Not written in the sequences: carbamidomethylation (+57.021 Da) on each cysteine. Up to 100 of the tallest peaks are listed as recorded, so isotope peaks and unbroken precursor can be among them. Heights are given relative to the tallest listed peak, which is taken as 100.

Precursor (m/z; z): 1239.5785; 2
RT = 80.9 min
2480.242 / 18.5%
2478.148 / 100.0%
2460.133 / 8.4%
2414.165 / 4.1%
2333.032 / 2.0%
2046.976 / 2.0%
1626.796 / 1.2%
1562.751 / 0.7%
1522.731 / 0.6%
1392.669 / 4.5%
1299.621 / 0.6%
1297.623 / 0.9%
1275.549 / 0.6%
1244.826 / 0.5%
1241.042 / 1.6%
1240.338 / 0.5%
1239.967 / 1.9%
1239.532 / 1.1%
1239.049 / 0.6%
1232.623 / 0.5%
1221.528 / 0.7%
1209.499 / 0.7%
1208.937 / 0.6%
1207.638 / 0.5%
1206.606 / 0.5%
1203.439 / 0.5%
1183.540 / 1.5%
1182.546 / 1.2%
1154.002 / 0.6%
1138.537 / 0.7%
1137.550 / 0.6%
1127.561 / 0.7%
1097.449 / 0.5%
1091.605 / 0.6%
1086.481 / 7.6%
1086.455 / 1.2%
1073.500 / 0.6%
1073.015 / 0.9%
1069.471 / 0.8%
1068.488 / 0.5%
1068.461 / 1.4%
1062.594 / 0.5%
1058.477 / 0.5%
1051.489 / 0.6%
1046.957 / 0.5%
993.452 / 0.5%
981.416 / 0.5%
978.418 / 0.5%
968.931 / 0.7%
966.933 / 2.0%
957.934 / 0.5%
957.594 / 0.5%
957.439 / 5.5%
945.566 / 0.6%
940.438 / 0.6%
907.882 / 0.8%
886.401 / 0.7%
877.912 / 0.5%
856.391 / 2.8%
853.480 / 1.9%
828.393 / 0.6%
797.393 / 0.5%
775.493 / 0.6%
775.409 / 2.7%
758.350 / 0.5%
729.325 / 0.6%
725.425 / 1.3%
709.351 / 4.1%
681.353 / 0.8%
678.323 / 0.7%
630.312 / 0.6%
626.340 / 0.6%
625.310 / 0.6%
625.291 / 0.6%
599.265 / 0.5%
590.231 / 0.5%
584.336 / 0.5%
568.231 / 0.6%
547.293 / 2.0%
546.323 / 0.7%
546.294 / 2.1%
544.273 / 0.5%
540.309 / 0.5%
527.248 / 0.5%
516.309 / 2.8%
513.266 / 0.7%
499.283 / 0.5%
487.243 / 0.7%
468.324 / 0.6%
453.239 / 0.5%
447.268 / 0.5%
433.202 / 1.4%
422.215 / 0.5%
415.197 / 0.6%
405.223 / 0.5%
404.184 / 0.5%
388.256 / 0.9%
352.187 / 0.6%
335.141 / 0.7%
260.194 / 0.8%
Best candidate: GFEVIYM(+15.99)TEPIDEYCVQQLK (uncertain) or GFEVLYM(+15.99)TEPIDEYCVQQLK (uncertain)
Interpreted peaks (top candidate): 260.19 -> y2, 388.26 -> y3, 415.20 -> b4-H2O, 433.20 -> b4, 499.28 -> y4-NH3, 516.31 -> y4, 546.29 -> b5, 709.35 -> b6, 775.41 -> y6, 828.39 -> a7, 856.39 -> b7, 957.44 -> b8, 966.93 -> y15 2+, 1058.48 -> a9, 1068.46 -> b9-H2O, 1069.47 -> b9-H2O 13C, 1073.02 -> y17 2+, 1086.48 -> b9, 1137.55 -> y18 2+, 1182.55 -> y9, 1183.54 -> b10, 1232.62 -> b11-CH4SO, 1392.67 -> y11, 2478.15 -> p

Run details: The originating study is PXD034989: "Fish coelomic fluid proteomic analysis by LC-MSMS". Digest: trypsin. Tandem mass spectra were obtained on timsTOF Pro.